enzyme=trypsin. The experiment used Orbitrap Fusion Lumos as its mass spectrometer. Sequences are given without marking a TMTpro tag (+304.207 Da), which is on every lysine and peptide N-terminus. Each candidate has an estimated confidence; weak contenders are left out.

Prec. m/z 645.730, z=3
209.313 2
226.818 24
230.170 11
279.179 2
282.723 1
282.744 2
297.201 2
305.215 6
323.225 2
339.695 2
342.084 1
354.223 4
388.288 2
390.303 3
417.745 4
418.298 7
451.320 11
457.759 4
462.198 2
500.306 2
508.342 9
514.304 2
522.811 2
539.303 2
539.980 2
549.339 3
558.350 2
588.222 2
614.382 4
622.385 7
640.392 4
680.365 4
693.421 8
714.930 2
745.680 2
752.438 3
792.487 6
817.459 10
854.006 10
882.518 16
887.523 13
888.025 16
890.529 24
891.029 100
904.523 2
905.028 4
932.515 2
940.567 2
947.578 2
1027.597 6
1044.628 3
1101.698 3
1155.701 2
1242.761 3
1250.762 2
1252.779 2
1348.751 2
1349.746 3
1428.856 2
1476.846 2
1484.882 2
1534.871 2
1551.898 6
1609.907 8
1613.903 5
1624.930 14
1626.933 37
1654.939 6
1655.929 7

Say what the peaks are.
y1 at 451.32; b4-NH3 at 817.46; y2 at 508.34; y4 at 693.42; b1 at 418.30; y3 at 622.39; y5 at 792.49; b6-NH3 at 1027.60; tag ion at 305.22; b5-NH3^2+ at 457.76; b4^2+ at 417.75; b2 at 549.34; a1 at 390.30; b8 at 1242.76; b6 at 1044.63; y8 at 1101.70; b6^2+ at 522.81; b6-NH3^2+ at 514.30

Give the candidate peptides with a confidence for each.
LMERPIVVANGK
ID confidence: confident
Close rivals: n/a

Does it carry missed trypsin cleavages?
Zero.

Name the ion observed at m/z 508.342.
The peak at m/z 508.342 is the ion y2, which here means the last 2 residues (GK), charge 1+.